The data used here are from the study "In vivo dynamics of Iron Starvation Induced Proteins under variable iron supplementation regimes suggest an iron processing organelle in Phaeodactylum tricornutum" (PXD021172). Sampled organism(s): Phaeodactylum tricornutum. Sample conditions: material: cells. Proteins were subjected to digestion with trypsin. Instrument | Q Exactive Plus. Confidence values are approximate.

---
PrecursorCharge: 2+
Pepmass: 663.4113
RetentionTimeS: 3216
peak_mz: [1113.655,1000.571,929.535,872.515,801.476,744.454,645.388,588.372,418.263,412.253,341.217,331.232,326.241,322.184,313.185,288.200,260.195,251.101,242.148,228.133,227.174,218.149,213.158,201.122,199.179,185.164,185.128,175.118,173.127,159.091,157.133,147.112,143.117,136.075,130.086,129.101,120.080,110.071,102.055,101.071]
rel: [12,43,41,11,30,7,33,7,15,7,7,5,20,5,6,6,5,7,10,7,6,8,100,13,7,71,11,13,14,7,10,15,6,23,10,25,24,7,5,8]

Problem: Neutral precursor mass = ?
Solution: 1324.808 Da, found by subtracting 1.00728 from the m/z and multiplying the difference by 2.

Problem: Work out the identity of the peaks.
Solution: b2 (213.158); a2 (185.164); y12 (1000.571); y11 (929.535); y7 (645.388); y9 (801.476); y1-H2O (129.101); b3 (326.241); y4 (418.263); y1 (147.112); y2-NH3 (201.122); y13 (1113.655); int(IA) (185.128); y10 (872.515); int(IA-CO) (157.133); y1-NH3 (130.086); int(IAG) (242.148); y2 (218.149); y6 (588.372); y8 (744.454); int(AGV) (228.133); int(LI-CO) (199.179); int(IAGA) (313.185); int(LI) (227.174); y3 (331.232)

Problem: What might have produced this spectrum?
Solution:
1. VLIAGAGVGGLSLAK [0.99]

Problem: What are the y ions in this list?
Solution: y1, y2, y3, y4, y6, y7, y8, y9, y10, y11, y12 and y13.

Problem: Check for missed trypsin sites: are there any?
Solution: None.